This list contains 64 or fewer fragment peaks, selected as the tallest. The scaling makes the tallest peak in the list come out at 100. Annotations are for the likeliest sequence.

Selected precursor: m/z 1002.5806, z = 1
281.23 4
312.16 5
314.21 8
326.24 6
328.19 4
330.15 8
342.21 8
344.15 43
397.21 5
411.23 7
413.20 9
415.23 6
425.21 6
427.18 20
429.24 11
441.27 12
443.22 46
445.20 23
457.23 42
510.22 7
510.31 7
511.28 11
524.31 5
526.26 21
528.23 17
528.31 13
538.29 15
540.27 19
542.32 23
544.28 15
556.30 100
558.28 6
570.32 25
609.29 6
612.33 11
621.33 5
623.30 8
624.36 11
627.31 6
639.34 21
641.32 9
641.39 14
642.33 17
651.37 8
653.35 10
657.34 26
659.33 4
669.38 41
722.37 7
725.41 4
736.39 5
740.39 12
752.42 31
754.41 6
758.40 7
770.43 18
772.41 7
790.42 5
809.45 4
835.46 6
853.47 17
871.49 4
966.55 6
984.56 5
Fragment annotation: y7 790.42, b3 +VLI 326.24, b4 +D 441.27, b5 +D 556.30, b6 +L 669.38, b7 +T 770.43, b8 +T 871.49, y6-18 659.33, y7-18 772.41, b5-18 538.29, b6-18 651.37, b7-18 752.42, b8-18 853.47, a5 528.31, a6 641.39, precursor-18 984.56, int LID 342.21, int IDD 344.15, int DDLT 445.20, int LIDD 457.23
Rank 1: VLIDDLTTL
Certainty: 99%
Next best: none found
Modifications: none; Formula: C45H79N9O16; Calculated monoisotopic mass: 1001.5645 Da; Error: +8.8 ppm; Backbone bonds with an ion: 7 of 8; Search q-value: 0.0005; Protein: 5-taurinomethyluridine-[tRNA] synthase subunit MTO1, mitochondrial (MTO1, Q9Y2Z2); Position in protein: 474-482; Observed mass: 1001.573 Da; Residues whose order the peaks leave open: V1-L2

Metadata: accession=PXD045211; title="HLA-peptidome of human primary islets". The sample material stems from Homo sapiens. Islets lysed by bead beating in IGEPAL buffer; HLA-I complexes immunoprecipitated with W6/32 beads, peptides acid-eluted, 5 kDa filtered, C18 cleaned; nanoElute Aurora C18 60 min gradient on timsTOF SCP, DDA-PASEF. Sample conditions: material: pancreatic islets; clinical group: non-diabetic donor; treatment: none (untreated); extract: HLA class I-bound peptides (W6/32 immunoprecipitation). The peptides were analyzed without enzymatic digestion. What were the spectra measured on? timsTOF SCP.